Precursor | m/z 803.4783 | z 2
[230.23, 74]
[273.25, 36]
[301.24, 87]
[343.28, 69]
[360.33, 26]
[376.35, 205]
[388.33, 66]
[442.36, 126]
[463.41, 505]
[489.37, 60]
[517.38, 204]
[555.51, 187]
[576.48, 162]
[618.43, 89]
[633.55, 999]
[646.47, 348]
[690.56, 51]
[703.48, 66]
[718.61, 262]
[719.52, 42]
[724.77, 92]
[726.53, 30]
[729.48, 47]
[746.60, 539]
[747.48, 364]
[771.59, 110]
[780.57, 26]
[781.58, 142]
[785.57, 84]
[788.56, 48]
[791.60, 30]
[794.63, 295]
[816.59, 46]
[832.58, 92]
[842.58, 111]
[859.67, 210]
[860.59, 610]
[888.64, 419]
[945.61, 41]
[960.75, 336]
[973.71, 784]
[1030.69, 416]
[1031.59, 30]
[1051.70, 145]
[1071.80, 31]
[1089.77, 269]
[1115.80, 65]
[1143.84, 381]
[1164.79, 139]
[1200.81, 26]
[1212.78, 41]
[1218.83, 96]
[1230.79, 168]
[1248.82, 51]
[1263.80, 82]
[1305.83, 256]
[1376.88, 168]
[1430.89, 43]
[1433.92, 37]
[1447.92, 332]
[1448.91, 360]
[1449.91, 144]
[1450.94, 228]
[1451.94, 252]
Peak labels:
m/z 376.35: y1
m/z 463.41: y2
m/z 576.48: y3
m/z 633.55: y4
m/z 746.60: y5
m/z 859.67: y6
m/z 960.75: y7
m/z 1089.77: y8
m/z 1218.83: y9
m/z 1305.83: y10
m/z 301.24: b1
m/z 388.33: b2
m/z 517.38: b3
m/z 646.47: b4
m/z 860.59: b6
m/z 973.71: b7
m/z 1030.69: b8
m/z 1143.84: b9
m/z 1230.79: b10
m/z 1071.80: y8-H2O
m/z 1200.81: y9-H2O
m/z 842.58: b6-H2O
m/z 1212.78: b10-H2O
m/z 273.25: a1
m/z 360.33: a2
m/z 489.37: a3
m/z 618.43: a4
m/z 832.58: a6
m/z 945.61: a7
m/z 1115.80: a9
m/z 794.63: prec-H2O^2
m/z 1031.59: b8 isotope
Possible peptides:
* [TMT6plex]-ASEETLLGISK[TMT6plex] (prob. 99%)
Formula: C65[13C]8H126N14[15N]2O23; Calculated monoisotopic mass: 1604.9391 Da; Intensity explained: 64%; Cleavages seen: 10 of 10; Protein: Nucleolus and neural progenitor protein (NEPRO, Q6NW34); Location: 268-278; Species: Homo sapiens; Precursor neutral mass: 1604.942 Da; Order taken from the database: none

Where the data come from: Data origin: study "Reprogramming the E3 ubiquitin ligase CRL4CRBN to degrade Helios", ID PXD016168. The sample was sourced from Homo sapiens. Conditions of this sample: run type: fraction series; strain: Jurkat; material: cells; health: T-cell acute lymphoblastic leukemia cell line; time: 4 hours; tmt channels: vehicle (DMSO) x3, ALV1 1 µM, ALV2 1 µM; fraction: 20. Peptides were produced with trypsin as the protease. Instrument: Orbitrap Fusion Lumos, CID. The fragment scans are low resolution (about ±0.5 m/z).